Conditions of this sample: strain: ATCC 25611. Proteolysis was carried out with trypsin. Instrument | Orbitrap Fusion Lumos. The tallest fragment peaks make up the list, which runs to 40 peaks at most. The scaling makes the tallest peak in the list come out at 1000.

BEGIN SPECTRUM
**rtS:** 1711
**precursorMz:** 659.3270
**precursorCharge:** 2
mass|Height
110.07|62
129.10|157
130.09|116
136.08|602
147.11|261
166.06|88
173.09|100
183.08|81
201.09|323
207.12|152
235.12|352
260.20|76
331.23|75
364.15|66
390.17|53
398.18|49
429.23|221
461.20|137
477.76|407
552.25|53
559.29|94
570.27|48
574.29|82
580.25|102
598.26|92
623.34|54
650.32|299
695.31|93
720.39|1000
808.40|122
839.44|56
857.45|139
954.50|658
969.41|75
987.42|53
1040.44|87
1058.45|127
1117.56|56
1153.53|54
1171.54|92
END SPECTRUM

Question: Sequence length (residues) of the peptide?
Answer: Residues: 11.

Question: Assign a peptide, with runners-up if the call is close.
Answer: EAYPHPYEALK
Chance of being right: 99%

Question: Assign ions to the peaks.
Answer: {"immonium H": 110.07, "y1-H2O": 129.10, "y1-NH3": 130.09, "immonium Y": 136.08, "y1": 147.11, "a2": 173.09, "b2-H2O": 183.08, "b2": 201.09, "internal PH-CO": 207.12, "internal PH": 235.12, "y2": 260.20, "y3": 331.23, "b3": 364.15, "internal PYE": 390.17, "internal YPH": 398.18, "y7^2": 429.23, "b4": 461.20, "y8^2": 477.76, "y9^2": 559.29, "a5": 570.27, "internal PYEAL": 574.29, "b5-H2O": 580.25, "b5": 598.26, "y5": 623.34, "parent-H2O^2": 650.32, "b6": 695.31, "y6": 720.39, "y7-H2O": 839.44, "y7": 857.45, "y8": 954.50, "b8-H2O": 969.41, "b8": 987.42, "b9-H2O": 1040.44, "b9": 1058.45, "y9": 1117.56, "b10-H2O": 1153.53, "b10": 1171.54}

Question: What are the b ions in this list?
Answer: b2, b3, b4, b5, b6, b8, b9 and b10.

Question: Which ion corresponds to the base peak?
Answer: The identity of the m/z 720.39 peak is y6: the last 6 residues (PYEALK), charge 1+.

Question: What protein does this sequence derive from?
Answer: Adenylosuccinate lyase (CUB97_03090, A0A2M8M802), residues 396 to 406 (other genes whose proteins hold it: 7).

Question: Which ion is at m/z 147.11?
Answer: Peak m/z 147.11 -> y1: the last residue (K), charge 1+.